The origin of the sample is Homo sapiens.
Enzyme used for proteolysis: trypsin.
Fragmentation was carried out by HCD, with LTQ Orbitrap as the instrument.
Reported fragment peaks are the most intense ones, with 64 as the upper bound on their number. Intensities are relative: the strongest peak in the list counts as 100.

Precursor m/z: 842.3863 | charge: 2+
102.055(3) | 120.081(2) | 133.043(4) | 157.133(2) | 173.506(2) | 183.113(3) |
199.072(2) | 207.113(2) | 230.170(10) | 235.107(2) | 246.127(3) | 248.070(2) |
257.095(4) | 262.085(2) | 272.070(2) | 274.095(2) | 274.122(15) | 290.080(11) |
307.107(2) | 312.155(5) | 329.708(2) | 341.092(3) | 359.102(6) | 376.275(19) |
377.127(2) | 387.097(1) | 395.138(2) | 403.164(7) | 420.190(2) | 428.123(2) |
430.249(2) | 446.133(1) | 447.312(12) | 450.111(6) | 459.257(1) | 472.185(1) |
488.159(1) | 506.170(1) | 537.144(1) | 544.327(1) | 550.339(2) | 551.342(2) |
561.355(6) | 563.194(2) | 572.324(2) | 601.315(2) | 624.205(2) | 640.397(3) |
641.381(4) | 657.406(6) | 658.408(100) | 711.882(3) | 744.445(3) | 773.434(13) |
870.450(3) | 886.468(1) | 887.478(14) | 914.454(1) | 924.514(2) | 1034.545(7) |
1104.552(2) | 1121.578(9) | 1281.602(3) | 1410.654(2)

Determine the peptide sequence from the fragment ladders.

The 2+ precursor ion, m/z 842.3863, has neutral mass 1682.758 Da.

y ions, from the C-terminus, starting at water plus a proton (19.018):
y1 376.275: +357.257 = K(+229.16)
y2 447.312: +71.037 = A
y3 561.355: +114.043 = N
y4 658.408: +97.053 = P
y5 773.434: +115.026 = D
y6 887.478: +114.044 = N
y7 1034.545: +147.067 = F
y8 1121.578: +87.033 = S
y9 1281.602: +160.024 = C(+57.02)
y10 1410.654: +129.052 = E
What is left from the last y ion to MH+: 273.11 = perhaps C(+57.02) + L/I, or S + W (order unknown)

With a proton (1.007) as the starting point, the b ladder from the N-terminus reads:
b2 274.122: +273.115 = perhaps C(+57.02) + L/I, or S + W (order unknown)
b3 403.164: +129.042 = E
b4 563.194: +160.030 = C(+57.02)

The steps fix (273.115 Da)EC(cam)SFNDPNAK(tmt), where a mass stands for residues that they leave open.

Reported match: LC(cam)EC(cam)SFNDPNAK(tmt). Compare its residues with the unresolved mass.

273.115: LC(cam), 273.115 by calculation
The peptide's calculated mass is 1682.760 Da.

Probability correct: 0.99
Assigned peaks: 102.055 Imm-E | 120.081 Imm-F | 133.043 Imm-C(cam) | 207.113 internal SF-CO | 230.170 tag ion | 235.107 internal SF | 246.127 a2 | 248.070 internal C(cam)S | 262.085 internal C(cam)E-CO | 272.070 internal C(cam)E-H2O | 274.122 b2 | 290.080 internal C(cam)E | 376.275 y1 | 377.127 internal C(cam)SF-H2O | 395.138 internal C(cam)SF | 403.164 b3 | 447.312 y2 | 450.111 internal C(cam)EC(cam) | 537.144 internal C(cam)EC(cam)S | 544.327 y3-NH3 | 561.355 y3 | 563.194 b4 | 640.397 y4-H2O | 641.381 y4-NH3 | 658.408 y4 | 773.434 y5 | 870.450 y6-NH3 | 887.478 y6 | 1034.545 y7 | 1104.552 y8-NH3 | 1121.578 y8 | 1281.602 y9 | 1410.654 y10